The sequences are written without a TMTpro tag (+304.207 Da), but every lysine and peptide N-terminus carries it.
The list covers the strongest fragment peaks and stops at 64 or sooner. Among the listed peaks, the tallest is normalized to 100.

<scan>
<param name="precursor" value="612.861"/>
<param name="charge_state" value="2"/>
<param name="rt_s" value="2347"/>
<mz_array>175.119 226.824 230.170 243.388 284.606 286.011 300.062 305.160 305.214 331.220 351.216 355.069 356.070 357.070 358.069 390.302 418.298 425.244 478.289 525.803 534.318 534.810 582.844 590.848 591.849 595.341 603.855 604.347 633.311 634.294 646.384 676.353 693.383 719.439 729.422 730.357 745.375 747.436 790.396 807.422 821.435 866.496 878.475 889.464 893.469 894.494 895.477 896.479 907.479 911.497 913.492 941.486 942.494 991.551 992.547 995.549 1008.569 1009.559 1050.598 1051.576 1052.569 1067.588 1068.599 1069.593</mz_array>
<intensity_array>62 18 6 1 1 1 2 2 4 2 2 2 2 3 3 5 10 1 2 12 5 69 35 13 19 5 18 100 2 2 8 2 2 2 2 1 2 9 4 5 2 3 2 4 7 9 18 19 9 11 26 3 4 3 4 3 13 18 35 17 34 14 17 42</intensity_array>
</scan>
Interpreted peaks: 175.119 y1, 305.214 tag ion, 331.220 y2, 390.302 a1, 418.298 b1, 478.289 y3, 525.803 b6^2+, 603.855 parent-H2O^2+, 604.347 parent-NH3^2+, 646.384 b3, 676.353 y5-NH3, 693.383 y5, 719.439 a4, 729.422 b4-H2O, 747.436 b4, 790.396 y6-NH3, 807.422 y6, 894.494 b5, 1050.598 b6
Candidate: INNTFRR 99%
Share of listed intensity explained: 38%
Residues the ladder does not order: none

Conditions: Protein cleavage by trypsin. Spectra from Orbitrap Fusion Lumos.